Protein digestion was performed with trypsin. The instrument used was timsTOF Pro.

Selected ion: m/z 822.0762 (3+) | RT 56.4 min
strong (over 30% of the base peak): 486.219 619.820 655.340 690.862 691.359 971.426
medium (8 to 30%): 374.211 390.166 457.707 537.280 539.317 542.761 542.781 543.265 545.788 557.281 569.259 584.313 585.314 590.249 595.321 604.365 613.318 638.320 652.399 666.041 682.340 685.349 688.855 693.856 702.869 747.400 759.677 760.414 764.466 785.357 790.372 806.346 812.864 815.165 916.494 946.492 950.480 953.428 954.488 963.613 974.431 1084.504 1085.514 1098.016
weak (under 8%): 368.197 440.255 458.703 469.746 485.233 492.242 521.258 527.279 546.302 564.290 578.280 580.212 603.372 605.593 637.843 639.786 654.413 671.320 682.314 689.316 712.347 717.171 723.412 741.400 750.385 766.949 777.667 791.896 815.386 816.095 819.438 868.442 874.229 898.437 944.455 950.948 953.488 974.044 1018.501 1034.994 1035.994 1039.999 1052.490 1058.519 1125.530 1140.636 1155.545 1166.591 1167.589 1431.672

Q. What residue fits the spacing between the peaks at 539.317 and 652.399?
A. The step is 113.082; leucine or isoleucine (L/I) has residue mass 113.084 and matches it.

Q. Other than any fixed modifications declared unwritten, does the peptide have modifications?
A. Yes. Present: oxidation on M19.

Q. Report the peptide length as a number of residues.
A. It has 25 residues.

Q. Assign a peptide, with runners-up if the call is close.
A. IGVPTALTNDANAAAIGEM(ox)TYGAAR
Match confidence: very high, 99%

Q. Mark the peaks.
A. y9 = 971.426 | y9 2+ = 486.219 | y10 2+ isotope = 543.265 | b7 = 652.399 | y10 2+ = 542.761 | y9-H2O = 953.428 | y5 = 537.280 | y7 = 785.357 | b6 = 539.317 | y6 = 638.320 | y10 = 1084.504 | y22 2+ = 1098.016 | y8 2+ = 457.707 | y4 = 374.211 | y16-H2O 2+ = 790.372 | y11 2+ = 578.280 | y11 = 1155.545 | b12 = 1167.589

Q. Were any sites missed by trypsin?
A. No missed sites.

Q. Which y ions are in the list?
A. y4, y5, y6, y7, y8, y9, y10, y11 and y22.

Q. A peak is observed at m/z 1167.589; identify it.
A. m/z: 1167.589 | Ion: b12 | Description: the first 12 residues (IGVPTALTNDAN), charge 1+

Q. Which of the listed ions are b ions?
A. b6, b7 and b12.